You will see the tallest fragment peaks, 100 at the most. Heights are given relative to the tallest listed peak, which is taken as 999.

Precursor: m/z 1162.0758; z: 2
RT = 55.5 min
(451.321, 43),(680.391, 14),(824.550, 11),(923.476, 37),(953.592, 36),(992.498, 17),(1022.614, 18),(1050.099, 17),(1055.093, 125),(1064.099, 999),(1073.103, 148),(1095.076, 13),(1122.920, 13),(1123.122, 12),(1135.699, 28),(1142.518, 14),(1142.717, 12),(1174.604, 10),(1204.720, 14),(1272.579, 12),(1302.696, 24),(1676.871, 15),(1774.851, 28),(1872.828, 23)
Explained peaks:
y1	451.321
y3	680.391
y6	923.476
b2	824.550
b3	953.592
b11	1872.828
y7-H3PO4	992.498
y9-H3PO4	1272.579
b4-H3PO4	1022.614
b5-H3PO4	1135.699
b6-H3PO4	1302.696
b11-H3PO4	1774.851
What it could be:
  (tmtpro)-SK(tmtpro)ES(ph)LS(ph)GGENDK(tmtpro) 99%
Modified residues: a TMTpro tag on the N-terminus, a TMTpro tag on K2, phosphorylation on S4, phosphorylation on S6 and a TMTpro tag on K12
Molecular formula: C73[13C]21H160N18[15N]6O38P2
Theoretical neutral mass: 2322.1327 Da
Mass error: +1.9 ppm
Matched intensity: 17%
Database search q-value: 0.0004
Precursor neutral mass: 2322.137 Da
Residues the ladder does not order: S1-K2, S4-S6, G7-E9, N10-D11

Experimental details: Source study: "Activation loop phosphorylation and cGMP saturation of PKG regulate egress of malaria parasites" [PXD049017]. This sample is of Plasmodium falciparum 3D7 origin. The protease here was trypsin. Mass spectrometer Orbitrap Eclipse, fragmentation CID.